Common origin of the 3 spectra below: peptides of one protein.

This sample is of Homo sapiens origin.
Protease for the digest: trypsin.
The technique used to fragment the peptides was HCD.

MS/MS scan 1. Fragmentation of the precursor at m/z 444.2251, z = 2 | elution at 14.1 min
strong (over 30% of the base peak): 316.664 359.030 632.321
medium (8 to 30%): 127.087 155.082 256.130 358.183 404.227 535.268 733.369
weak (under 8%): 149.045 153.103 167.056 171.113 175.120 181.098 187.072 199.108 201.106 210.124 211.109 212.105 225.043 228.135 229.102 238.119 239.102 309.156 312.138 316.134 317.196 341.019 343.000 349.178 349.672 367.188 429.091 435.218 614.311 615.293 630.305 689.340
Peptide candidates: {"GPTPMSAAR": "99%"}
Assigned peaks: y6 = 632.321, y6(2+) = 316.664, y7-18(2+) = 358.183, b2 = 155.082, y4 = 404.227, y5 = 535.268, y7 = 733.369, b3 = 256.130, a2 = 127.087, y1 = 175.120, internal-PM-28 = 201.106, a3 = 228.135, internal-PT-18 = 181.098, y6-17 = 615.293, internal-PM = 229.102, internal-PT = 199.108, b3-18 = 238.119, internal-PT-28 = 171.113, y7(2+) = 367.188, y3 = 317.196, precursor-18(2+) = 435.218, y6-18 = 614.311, internal-PMS = 316.134

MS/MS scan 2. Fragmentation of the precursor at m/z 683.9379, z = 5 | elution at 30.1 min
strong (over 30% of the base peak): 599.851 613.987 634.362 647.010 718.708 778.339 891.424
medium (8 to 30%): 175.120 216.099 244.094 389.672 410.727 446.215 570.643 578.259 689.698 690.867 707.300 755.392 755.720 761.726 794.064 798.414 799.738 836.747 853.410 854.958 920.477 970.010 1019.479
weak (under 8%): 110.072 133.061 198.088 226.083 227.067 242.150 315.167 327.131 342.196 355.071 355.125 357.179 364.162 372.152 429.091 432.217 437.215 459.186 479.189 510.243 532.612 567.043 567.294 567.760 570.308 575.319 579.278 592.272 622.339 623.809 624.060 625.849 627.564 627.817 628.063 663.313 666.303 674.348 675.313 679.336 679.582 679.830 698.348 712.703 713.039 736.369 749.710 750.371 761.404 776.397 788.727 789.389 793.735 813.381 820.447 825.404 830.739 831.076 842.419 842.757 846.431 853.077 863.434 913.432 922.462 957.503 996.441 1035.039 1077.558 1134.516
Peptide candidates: {"DPEHVEALQDQSQVMLSQHSKAHHPSQPVR": "99%"}
Assigned peaks: b7 = 778.339, b8 = 891.424, y19(3+) = 718.708, y17(3+) = 647.010, y16(3+) = 613.987, y16(2+) = 920.477, y21(3+) = 799.738, y14(2+) = 798.414, b6 = 707.300, internal-QD = 244.094, y15(2+) = 854.958, internal-QS = 216.099, b8(2+) = 446.215, y18(3+) = 689.698, b5 = 578.259, b9 = 1019.479, y17(2+) = 970.010, y1 = 175.120, y7(2+) = 410.727, y12(2+) = 690.867, y15(3+)+i = 570.643, b7(2+) = 389.672, internal-PEHVEA = 663.313, b9(2+) = 510.243, y7 = 820.447, b10 = 1134.516, y22(3+)+i = 842.757, y6(2+) = 342.196, y15(3+) = 570.308, y14(3+) = 532.612, b10(2+) = 567.760, y19(2+) = 1077.558, imm H = 110.072, y11(2+) = 622.339, b4 = 479.189, internal-PEHVE = 592.272, a8 = 863.434, b12-18(2+) = 666.303, internal-LQ = 242.150, internal-SQV = 315.167, y22(3+) = 842.419, b8-18(2+) = 437.215, internal-QDQS = 459.186, internal-PEH = 364.162, internal-LQD = 357.179, internal-QS-18 = 198.088, internal-QDQ = 372.152, y8 = 957.503

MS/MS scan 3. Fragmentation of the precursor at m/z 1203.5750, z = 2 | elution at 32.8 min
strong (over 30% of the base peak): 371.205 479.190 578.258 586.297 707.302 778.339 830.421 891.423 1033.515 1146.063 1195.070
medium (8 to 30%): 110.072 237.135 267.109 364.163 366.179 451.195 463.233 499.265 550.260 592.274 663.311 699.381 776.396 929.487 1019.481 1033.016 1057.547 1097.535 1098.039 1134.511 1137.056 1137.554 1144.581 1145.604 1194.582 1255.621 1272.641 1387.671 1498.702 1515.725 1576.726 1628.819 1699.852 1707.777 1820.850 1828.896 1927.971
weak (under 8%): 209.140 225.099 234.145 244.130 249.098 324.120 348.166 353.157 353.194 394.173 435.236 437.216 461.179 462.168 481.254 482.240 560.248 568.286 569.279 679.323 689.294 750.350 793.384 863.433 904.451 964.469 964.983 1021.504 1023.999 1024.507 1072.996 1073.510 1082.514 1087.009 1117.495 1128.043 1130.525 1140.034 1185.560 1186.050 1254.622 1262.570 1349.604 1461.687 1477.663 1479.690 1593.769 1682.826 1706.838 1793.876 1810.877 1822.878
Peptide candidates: {"DPEHVEALQDQSQVMLSQHSK": "99%"}
Assigned peaks: y20(2+) = 1146.063, precursor-17(2+) = 1195.070, y5 = 586.297, b5 = 578.258, b4 = 479.190, y18(2+)+i = 1033.515, y7 = 830.421, b7 = 778.339, b6 = 707.302, b8 = 891.423, y3 = 371.205, y18(2+) = 1033.016, y6 = 699.381, y16 = 1828.896, y12 = 1387.671, precursor-18(2+) = 1194.582, b9 = 1019.481, y11 = 1272.641, y15 = 1699.852, b10 = 1134.511, y13 = 1515.725, y20-17(2+) = 1137.554, imm H = 110.072, y14 = 1628.819, a5 = 550.260, y8 = 929.487, internal-PEH = 364.163, a4 = 451.195, y10 = 1144.581, internal-PEHVEA = 663.311, internal-PEHVE = 592.274, y19(2+)+i = 1098.039, internal-PEHV = 463.233, y4 = 499.265, y13-17 = 1498.702, b14 = 1576.726, y11-17 = 1255.621, y20-18(2+) = 1137.056, y17 = 1927.971, internal-EH = 267.109, b16 = 1820.850, internal-EHV = 366.179, b15 = 1707.777, y19(2+) = 1097.535, internal-HV = 237.135, y9 = 1057.547, internal-HS = 225.099, y18-17(2+) = 1024.507, b11 = 1262.570, y3-18 = 353.194, internal-EH-18 = 249.098, b13 = 1477.663, b19(2+) = 1087.009, internal-EHV-18 = 348.166, b20(2+) = 1130.525, internal-HV-28 = 209.140, y11-18 = 1254.622, a8 = 863.433, y2 = 234.145, internal-HVEA = 437.216, y5-18 = 568.286, b4-18 = 461.179, y18-18(2+) = 1023.999, y4-17 = 482.240, y16-18 = 1810.877, b12 = 1349.604, b3-18 = 324.120, b6-18 = 689.294, internal-SQH = 353.157, y4-18 = 481.254, y15-17 = 1682.826, b10-17 = 1117.495, a7 = 750.350, b5-18 = 560.248

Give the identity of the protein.
Photoreceptor-specific nuclear receptor (NR2E3, Q9Y5X4).

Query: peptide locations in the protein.
GPTPMSAAR (159-167), DPEHVEALQDQSQVMLSQHSK (338-358), DPEHVEALQDQSQVMLSQHSKAHHPSQPVR (338-367).

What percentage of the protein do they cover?
The peptides cover 39 of the 410 residues, i.e. 10%.